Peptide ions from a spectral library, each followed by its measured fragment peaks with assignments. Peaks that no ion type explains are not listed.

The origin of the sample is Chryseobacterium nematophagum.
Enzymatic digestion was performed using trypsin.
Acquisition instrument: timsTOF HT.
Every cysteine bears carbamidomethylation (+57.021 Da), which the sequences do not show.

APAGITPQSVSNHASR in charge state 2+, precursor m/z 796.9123
297.155 8 b4
333.187 5 y3
339.203 5 internal-PAGI
382.246 17 a5
410.242 24 b5
470.248 4 y4
483.292 6 a6
493.279 18 b6-H2O
511.286 29 b6
541.777 8 y10 2+
671.319 11 y6
703.852 4 y14-H2O 2+
736.391 7 b8
761.395 14 y15 2+
770.394 6 y7
857.426 8 y8
985.477 6 y9
1065.523 4 y10-NH3
1082.534 100 y10
1165.573 4 y11-H2O
1183.583 56 y11
1296.673 6 y12
1353.690 27 y13
1424.727 13 y14
1521.779 16 y15
Estimated probability: 99%

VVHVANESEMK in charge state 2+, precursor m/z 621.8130
318.197 2 b3-H2O
336.201 23 b3
407.240 3 internal-VHVA
435.272 5 b4
494.229 4 y4
737.314 6 y6
749.391 5 b7
790.343 3 y7-H2O
808.352 43 y7
907.419 43 y8
965.469 7 b9
1044.480 100 y9
1143.537 16 y10
Estimated probability: 99%